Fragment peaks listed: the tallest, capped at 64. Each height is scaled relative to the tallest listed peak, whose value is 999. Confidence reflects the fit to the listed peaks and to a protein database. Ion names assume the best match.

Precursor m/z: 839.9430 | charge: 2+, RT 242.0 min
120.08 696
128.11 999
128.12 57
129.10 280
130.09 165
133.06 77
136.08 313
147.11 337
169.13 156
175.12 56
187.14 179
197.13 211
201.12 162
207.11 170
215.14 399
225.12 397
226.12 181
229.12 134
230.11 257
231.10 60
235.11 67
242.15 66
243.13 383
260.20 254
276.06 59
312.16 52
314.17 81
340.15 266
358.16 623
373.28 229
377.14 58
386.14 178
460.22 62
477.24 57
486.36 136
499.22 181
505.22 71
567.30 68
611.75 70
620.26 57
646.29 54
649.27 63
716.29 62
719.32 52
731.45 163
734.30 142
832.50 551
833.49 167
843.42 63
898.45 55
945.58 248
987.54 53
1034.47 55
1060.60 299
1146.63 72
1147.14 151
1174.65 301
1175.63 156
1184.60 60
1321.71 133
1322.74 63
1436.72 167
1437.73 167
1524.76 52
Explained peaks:
- 128.11: a1
- 120.08: immonium F
- 358.16: b3
- 832.50: y7
- 215.14: a2
- 225.12: b2-H2O
- 243.13: b2
- 147.11: y1
- 1174.65: y10
- 1060.60: y9
- 129.10: y1-H2O
- 340.15: b3-H2O
- 260.20: y2
- 945.58: y8
- 373.28: y3
- 1436.72: y12
- 1437.73: y12 13C
- 130.09: y1-NH3
- 731.45: y6
- 201.12: internal-DI-CO
- 734.30: b6
- 486.36: y4
- 229.12: internal-DI
- 1321.71: y11
- 505.22: b4
- 716.29: b6-H2O
- 460.22: internal-ITNM
- 377.14: internal-DFN
- 477.24: a4
Matches:
  (+42.01)-LSDFNDITNMLLLK (very strong)
PTMs: acetylation on the N-terminus; Mass error: +4.0 ppm

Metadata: Biological source: Homo sapiens. Sample details: strain: OVISE; material: cultured cells; genotype: ARID1A mutant with tet-inducible wild-type ARID1A; treatment: vehicle (DMSO); time: 96 h; medium: RPMI 1640 with 10% fetal calf serum. enzyme=trypsin. The fragments were produced by HCD.